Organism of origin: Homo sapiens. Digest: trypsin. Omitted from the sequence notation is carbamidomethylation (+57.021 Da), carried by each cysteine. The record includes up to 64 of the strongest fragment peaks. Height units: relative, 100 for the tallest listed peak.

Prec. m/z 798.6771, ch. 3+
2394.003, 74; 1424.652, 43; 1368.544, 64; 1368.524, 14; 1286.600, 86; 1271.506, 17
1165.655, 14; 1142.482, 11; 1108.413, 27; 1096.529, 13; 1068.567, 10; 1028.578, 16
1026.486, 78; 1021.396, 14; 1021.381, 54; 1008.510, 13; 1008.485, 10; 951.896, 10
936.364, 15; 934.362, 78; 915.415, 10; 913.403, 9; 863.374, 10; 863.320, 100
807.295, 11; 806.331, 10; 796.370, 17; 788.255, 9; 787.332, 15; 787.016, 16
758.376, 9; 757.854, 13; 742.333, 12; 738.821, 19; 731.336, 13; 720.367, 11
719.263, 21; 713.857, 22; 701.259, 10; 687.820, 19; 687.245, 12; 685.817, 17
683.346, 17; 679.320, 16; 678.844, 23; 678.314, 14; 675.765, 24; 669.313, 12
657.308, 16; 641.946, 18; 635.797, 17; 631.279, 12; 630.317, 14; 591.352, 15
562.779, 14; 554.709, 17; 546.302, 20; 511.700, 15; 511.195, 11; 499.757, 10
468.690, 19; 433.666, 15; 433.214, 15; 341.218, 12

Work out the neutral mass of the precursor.
It comes to 2393.009 Da, via (m/z − 1.00728) × 3.

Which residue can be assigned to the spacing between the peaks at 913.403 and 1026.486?
gap=113.083; residue=leucine or isoleucine (L/I); residue mass=113.084

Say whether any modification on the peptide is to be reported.
Yes, the peptide has phosphorylation on Y20.

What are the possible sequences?
IDFVAHDDIPYSSAGSDDVY[+79.9663]K (0.99)

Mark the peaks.
y9++ at 511.195, b5 at 546.302, y10++ at 554.709, y12-H2O++ at 675.765, b12-H2O++ at 678.314, b6 at 683.346, y5-H2O at 701.259, y5 at 719.263, y7 at 863.320, b8 at 913.403, y8 at 934.362, b9-H2O at 1008.485, y9 at 1021.381, b9 at 1026.486, y10 at 1108.413, y11 at 1271.506, b11 at 1286.600, y12 at 1368.544, precursor at 2394.003

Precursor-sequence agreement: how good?
The calculated m/z is 798.6773, so the error is -0.2 ppm.

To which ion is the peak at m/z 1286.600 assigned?
The ion b11 gives the peak at m/z 1286.600; it corresponds to the first 11 residues (IDFVAHDDIPY), charge 1+.